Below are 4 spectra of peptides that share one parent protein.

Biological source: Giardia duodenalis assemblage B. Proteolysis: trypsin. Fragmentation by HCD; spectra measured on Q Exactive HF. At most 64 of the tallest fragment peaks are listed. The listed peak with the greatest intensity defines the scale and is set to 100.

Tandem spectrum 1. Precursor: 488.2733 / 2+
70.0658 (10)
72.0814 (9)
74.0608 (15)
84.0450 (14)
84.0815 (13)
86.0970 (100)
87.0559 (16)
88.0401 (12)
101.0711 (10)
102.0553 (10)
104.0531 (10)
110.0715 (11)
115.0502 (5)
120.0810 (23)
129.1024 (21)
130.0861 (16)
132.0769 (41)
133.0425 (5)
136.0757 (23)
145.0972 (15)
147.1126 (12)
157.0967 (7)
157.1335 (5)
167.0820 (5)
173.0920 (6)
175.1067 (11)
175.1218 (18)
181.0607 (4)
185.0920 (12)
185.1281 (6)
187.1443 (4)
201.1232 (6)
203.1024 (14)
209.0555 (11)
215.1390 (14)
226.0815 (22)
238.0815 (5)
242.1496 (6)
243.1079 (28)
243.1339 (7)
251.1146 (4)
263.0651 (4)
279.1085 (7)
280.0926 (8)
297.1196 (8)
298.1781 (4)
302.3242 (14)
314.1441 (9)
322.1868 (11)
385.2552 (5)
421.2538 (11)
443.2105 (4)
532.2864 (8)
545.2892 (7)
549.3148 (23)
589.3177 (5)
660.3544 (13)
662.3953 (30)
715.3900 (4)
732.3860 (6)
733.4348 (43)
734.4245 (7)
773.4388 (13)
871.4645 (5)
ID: NQALQVFR
Confidence: 0.99
Identified fragments: 175.1218: y1 | 322.1868: y2 | 421.2538: y3 | 549.3148: y4 | 662.3953: y5 | 733.4348: y6 | 243.1079: b2 | 314.1441: b3 | 532.2864: y4-NH3 | 226.0815: b2-NH3 | 297.1196: b3-NH3 | 87.0559: a1 | 157.1335: internal AL-CO | 185.1281: internal AL | 242.1496: internal LQ | 72.0814: imm(V) | 84.0450: imm(Q-NH3) | 86.0970: imm(L/I) | 101.0711: imm(Q) | 120.0810: imm(F)

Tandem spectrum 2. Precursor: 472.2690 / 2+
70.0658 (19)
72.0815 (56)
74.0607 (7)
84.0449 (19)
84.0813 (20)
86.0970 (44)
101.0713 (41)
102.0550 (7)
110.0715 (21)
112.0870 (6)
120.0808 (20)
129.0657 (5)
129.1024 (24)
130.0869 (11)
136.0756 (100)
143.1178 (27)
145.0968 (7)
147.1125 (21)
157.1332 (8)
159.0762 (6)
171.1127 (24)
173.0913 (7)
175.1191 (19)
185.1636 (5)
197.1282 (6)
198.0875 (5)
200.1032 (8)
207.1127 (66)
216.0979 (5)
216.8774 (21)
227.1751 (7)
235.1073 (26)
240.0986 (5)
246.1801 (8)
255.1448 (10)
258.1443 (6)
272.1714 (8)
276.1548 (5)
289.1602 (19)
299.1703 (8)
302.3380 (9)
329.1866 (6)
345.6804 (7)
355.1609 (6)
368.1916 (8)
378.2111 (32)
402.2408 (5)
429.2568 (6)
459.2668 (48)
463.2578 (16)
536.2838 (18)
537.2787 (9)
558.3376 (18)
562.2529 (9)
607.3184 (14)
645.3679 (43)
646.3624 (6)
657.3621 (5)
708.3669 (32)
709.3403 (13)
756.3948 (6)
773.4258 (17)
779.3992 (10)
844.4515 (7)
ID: VAQSVGLGGR
Confidence: 0.99
Identified fragments: 175.1191: y1 | 289.1602: y3 | 402.2408: y4 | 459.2668: y5 | 558.3376: y6 | 645.3679: y7 | 773.4258: y8 | 844.4515: y9 | 171.1127: b2 | 299.1703: b3 | 756.3948: y8-NH3 | 378.2111: y8-H2O 2+ | 368.1916: b4-H2O | 143.1178: a2 | 463.2578: p-H2O 2+ | 72.0815: imm(V) | 84.0449: imm(Q-NH3) | 86.0970: imm(L/I) | 101.0713: imm(Q) | 112.0870: imm(R-NH3)
Probable second peptide in the scan: YATATYPR, charge 2, m/z 471.74; its peaks: 235.1073: b2 | 272.1714: y2 | 536.2838: y4 | 607.3184: y5 | 708.3669: y6 | 779.3992: y7

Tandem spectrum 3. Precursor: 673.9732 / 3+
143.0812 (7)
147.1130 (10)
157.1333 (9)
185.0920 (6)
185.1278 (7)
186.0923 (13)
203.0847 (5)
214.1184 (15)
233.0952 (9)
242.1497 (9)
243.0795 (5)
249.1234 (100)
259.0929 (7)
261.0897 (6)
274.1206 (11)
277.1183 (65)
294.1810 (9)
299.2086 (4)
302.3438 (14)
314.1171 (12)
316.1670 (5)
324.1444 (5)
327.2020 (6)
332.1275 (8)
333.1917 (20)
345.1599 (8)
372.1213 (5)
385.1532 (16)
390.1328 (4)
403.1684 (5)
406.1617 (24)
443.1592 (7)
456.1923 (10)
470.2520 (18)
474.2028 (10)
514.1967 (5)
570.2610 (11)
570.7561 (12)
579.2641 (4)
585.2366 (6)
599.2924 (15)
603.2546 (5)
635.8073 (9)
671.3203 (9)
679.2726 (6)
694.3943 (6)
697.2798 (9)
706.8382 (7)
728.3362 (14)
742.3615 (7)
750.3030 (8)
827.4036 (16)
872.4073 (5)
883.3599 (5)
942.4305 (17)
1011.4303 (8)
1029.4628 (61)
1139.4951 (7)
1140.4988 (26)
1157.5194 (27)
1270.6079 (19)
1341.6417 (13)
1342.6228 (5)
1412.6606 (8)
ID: FEEMAAALQSDVEEHWK
Confidence: 0.99
Identified fragments: 147.1130: y1 | 333.1917: y2 | 470.2520: y3 | 599.2924: y4 | 728.3362: y5 | 827.4036: y6 | 942.4305: y7 | 1029.4628: y8 | 1157.5194: y9 | 579.2641: y9 2+ | 1270.6079: y10 | 635.8073: y10 2+ | 1341.6417: y11 | 671.3203: y11 2+ | 706.8382: y12 2+ | 742.3615: y13 2+ | 872.4073: y15 2+ | 277.1183: b2 | 406.1617: b3 | 679.2726: b6 | 750.3030: b7 | 316.1670: y2-NH3 | 1140.4988: y9-NH3 | 570.2610: y9-H2O 2+ | 570.7561: y9-NH3 2+ | 249.1234: a2 | 143.0812: internal AA | 157.1333: internal AL-CO | 185.1278: internal AL | 203.0847: internal MA | 214.1184: internal AAA | 233.0952: internal EM-CO | 242.1497: internal LQ | 243.0795: internal EM-H2O | 259.0929: internal EE | 261.0897: internal EM | 274.1206: internal MAA | 314.1171: internal EMA-H2O | 324.1444: internal HW | 327.2020: internal AAAL | 332.1275: internal EMA | 345.1599: internal MAAA | 372.1213: internal EEM-H2O | 390.1328: internal EEM

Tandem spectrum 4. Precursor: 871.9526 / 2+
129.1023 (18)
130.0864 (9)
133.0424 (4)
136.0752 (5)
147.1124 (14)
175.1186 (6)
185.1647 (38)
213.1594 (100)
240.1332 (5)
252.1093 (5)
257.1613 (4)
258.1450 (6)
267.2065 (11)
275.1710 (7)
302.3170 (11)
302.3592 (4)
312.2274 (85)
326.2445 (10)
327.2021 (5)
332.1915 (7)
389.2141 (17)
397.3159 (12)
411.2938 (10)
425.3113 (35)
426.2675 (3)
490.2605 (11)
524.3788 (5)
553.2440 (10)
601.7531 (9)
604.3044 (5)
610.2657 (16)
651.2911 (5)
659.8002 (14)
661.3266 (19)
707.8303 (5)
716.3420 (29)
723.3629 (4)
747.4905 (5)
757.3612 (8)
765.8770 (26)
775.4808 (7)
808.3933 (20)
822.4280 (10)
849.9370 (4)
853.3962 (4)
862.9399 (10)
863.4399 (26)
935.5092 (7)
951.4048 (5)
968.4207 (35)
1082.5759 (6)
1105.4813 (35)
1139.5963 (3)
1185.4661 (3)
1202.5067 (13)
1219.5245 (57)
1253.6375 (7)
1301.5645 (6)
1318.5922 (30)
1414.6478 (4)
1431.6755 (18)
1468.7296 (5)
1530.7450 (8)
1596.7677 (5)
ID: VLVLVNHC[+57.0215]FGNTGGQK
Confidence: 0.99
Identified fragments: 147.1124: y1 | 275.1710: y2 | 332.1915: y3 | 389.2141: y4 | 490.2605: y5 | 604.3044: y6 | 661.3266: y7 | 808.3933: y8 | 968.4207: y9 | 1105.4813: y10 | 553.2440: y10 2+ | 1219.5245: y11 | 610.2657: y11 2+ | 1318.5922: y12 | 659.8002: y12 2+ | 1431.6755: y13 | 716.3420: y13 2+ | 1530.7450: y14 | 765.8770: y14 2+ | 213.1594: b2 | 312.2274: b3 | 425.3113: b4 | 524.3788: b5 | 775.4808: b7 | 935.5092: b8 | 1082.5759: b9 | 1139.5963: b10 | 1253.6375: b11 | 1468.7296: b14 | 129.1023: y1-H2O | 130.0864: y1-NH3 | 257.1613: y2-H2O | 258.1450: y2-NH3 | 951.4048: y9-NH3 | 1202.5067: y11-NH3 | 601.7531: y11-NH3 2+ | 1301.5645: y12-NH3 | 651.2911: y12-NH3 2+ | 1414.6478: y13-NH3 | 707.8303: y13-NH3 2+ | 757.3612: y14-NH3 2+ | 185.1647: a2 | 397.3159: a4 | 747.4905: a7 | 862.9399: p-H2O 2+ | 863.4399: p-NH3 2+ | 252.1093: internal NH | 326.2445: internal LVL | 327.2021: internal LVN | 426.2675: internal VLVN | 133.0424: imm(C(cam))

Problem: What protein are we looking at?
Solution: pyruvate dehydrogenase (NADP(+)) (QR46_1528, A0A132NWP1).

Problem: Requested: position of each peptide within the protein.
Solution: VAQSVGLGGR (572-581), VLVLVNHCFGNTGGQK (1061-1076), NQALQVFR (1123-1130), FEEMAAALQSDVEEHWK (1219-1235).

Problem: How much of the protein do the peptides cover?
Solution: The covered part amounts to 51 of 1253 residues (4%).